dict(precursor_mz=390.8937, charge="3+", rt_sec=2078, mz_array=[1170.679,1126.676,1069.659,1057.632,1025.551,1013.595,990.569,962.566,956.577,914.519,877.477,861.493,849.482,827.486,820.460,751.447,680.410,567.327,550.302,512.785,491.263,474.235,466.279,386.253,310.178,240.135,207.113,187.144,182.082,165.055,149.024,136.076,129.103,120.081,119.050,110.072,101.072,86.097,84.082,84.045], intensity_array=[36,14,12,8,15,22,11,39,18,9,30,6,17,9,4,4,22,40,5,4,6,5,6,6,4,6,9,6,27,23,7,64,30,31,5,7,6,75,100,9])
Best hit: KQSFLTRKY
Match confidence: very high
Could also be: -
Calculated mass: 1169.6557 Da; Share of listed intensity explained: 60%; Protein: ER membrane protein complex subunit 3 (EMC3, Q9P0I2); Position in protein: 70-78; Taxon: Homo sapiens; Observed mass: 1169.659 Da; Order not fixed by the main ion series: K1-Q2
Marked peaks: Imm-Q-NH3 (84.045) | Imm-K-NH3 (84.082) | Imm-L/I (86.097) | Imm-Q (101.072) | Imm-F (120.081) | Imm-Y (136.076) | y1 (182.082) | b2-NH3 (240.135) | y2 (310.178) | int(TRK) (386.253) | y3 (466.279) | b4-NH3 (474.235) | b4 (491.263) | y8-H2O++ (512.785) | y4-NH3 (550.302) | y4 (567.327) | y5 (680.410) | y6 (827.486) | b7 (861.493) | y7 (914.519) | y8-NH3 (1025.551)

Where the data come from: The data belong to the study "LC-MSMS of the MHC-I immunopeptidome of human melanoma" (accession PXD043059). The biological material was derived from Homo sapiens. The sample: extract: MHC class I immunoprecipitated peptides. No protease was used to prepare these peptides. The data come from orbitrap.